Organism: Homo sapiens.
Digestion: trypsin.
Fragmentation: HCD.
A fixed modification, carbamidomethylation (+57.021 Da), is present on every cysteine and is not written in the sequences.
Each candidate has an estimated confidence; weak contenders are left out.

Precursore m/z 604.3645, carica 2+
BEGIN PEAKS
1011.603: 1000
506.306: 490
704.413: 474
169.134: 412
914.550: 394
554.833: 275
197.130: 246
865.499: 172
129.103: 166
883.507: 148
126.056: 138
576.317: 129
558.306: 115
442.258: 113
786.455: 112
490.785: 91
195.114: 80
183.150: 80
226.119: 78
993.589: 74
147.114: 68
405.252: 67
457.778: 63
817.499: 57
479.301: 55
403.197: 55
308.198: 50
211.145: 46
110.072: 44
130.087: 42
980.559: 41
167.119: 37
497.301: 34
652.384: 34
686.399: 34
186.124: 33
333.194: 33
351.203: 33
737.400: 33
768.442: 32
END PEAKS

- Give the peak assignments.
  * 147.11 = y_1+
* 479.30 = y_4+
* 704.41 = y_6+
* 817.50 = y_7+
* 914.55 = y_8+
* 457.78 = y_8++
* 1011.60 = y_9+
* 506.31 = y_9++
* 554.83 = y_10++
* 197.13 = b_2+
* 129.10 = y_1-H2O+
* 130.09 = y_1-NH3+
* 169.13 = a_2+
* 167.12 = internal-PP-CO
* 183.15 = internal-PL-CO
* 186.12 = internal-GK
* 195.11 = internal-PP
* 211.15 = internal-PL
* 226.12 = internal-PQ
* 308.20 = internal-PPL
* 333.19 = internal-FGK
* 405.25 = internal-PPPL
* 558.31 = internal-PQFGK

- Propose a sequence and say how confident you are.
  VPPPLPQFGKK - high

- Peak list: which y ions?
  y1, y4, y6, y7, y8, y9 and y10.

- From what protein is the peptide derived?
  Creatine kinase S-type, mitochondrial (CKMT2, P17540), residues 409 to 419.

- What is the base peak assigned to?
  m/z 1011.603 corresponds to y_9+, i.e. the last 9 residues (PPLPQFGKK), charge 1+.